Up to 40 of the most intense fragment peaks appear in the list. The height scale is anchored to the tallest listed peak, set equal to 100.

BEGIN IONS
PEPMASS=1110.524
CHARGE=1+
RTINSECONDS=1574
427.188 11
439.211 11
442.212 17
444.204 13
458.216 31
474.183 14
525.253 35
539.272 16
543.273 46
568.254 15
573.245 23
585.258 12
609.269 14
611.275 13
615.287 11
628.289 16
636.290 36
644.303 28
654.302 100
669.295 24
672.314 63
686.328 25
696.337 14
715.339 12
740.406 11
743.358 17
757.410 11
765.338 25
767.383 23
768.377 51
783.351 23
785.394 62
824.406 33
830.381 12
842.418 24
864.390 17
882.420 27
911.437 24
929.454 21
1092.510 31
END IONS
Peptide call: EVVNTELGSY (near certain, 99%)
Modified residues: none
Formula: C48H75N11O19
Calculated monoisotopic mass: 1109.5241 Da
Bonds covered: 8 of 9
Order not shown by the fragments: E1-V2
Ions assigned: 439.211 [y4]; 568.254 [y5]; 669.295 [y6]; 783.351 [y7]; 882.420 [y8]; 442.212 [b4]; 543.273 [b5]; 672.314 [b6]; 785.394 [b7]; 842.418 [b8]; 929.454 [b9]; 765.338 [y7-H2O]; 864.390 [y8-H2O]; 525.253 [b5-H2O]; 654.302 [b6-H2O]; 767.383 [b7-H2O]; 768.377 [b7-NH3]; 824.406 [b8-H2O]; 911.437 [b9-H2O]; 757.410 [a7]; 1092.510 [precursor-H2O]; 444.204 [int(VNTE)]; 458.216 [int(NTEL)]

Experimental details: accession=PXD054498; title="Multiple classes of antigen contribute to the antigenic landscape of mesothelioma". In terms of species, the sample is from Homo sapiens. The sample: material: pleural effusion cells; clinical group: epithelioid malignant pleural mesothelioma; extract: HLA class I peptides (W6/32 immunoprecipitation). The peptides under study were measured in the absence of a protease digestion step. Acquisition instrument: Bruker Daltonics timsTOF series.